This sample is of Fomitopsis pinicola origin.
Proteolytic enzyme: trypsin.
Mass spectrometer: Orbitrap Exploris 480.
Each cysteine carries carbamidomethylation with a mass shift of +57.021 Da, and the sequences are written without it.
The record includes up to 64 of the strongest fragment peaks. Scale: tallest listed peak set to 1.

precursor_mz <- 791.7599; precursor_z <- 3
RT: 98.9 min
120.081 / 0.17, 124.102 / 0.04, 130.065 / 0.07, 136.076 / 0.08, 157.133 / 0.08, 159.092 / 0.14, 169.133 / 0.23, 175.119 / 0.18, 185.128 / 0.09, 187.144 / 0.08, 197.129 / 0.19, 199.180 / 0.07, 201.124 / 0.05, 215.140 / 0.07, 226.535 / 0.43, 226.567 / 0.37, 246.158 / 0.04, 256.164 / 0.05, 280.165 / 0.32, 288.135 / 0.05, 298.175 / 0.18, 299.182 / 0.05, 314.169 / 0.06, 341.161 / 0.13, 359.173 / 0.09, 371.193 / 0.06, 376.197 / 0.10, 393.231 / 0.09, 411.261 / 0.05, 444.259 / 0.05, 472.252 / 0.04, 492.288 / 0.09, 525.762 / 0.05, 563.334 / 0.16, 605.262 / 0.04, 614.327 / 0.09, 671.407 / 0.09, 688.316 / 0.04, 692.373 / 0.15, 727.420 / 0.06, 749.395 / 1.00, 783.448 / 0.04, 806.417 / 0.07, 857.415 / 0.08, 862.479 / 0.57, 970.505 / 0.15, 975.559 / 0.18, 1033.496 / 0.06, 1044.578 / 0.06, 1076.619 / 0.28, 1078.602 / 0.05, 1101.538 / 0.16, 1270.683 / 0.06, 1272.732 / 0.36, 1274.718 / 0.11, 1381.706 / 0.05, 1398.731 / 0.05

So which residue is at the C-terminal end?
Arginine, i.e. R.

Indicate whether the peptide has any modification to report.
No reportable modification.

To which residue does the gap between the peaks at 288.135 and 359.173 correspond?
Spacing 71.038 -> alanine (A), residue mass 71.037.

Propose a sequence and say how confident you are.
WTAIAALDAGMPVTLIGEAVFAR
Confidence: 99%

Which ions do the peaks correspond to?
120.08 immonium F, 157.13 AI-CO internal, 159.09 immonium W, 169.13 PV-CO internal, 175.12 y1, 185.13 AI internal, 187.14 TL-CO internal, 197.13 PV internal, 201.12 VT internal, 215.14 TL internal, 246.16 y2, 256.16 AIA internal, 280.17 PVT-H2O internal, 288.14 b2, 298.18 PVT internal, 341.16 b3-H2O, 359.17 b3, 371.19 AALD internal, 376.20 y3-NH3, 393.23 y3, 411.26 PVTL internal, 444.26 a4, 472.25 b4, 492.29 y4, 563.33 y5, 614.33 b6, 692.37 y6, 727.42 b7, 749.40 y7, 862.48 y8, 970.51 b10, 975.56 y9, 1076.62 y10, 1101.54 b11, 1272.73 y12, 1398.73 b14

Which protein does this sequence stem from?
6-phosphogluconate dehydrogenase, decarboxylating (DAEQUDRAFT_719980, A0A165UEN0, Daedalea quercina), residues 267 to 289 (not unique: other genes encoding it, 1).

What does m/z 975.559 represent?
m/z 975.559 is labelled y9, which refers to the last 9 residues (LIGEAVFAR), charge 1+.

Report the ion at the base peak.
At m/z 749.395 the ion is y7, which denotes the last 7 residues (GEAVFAR), charge 1+.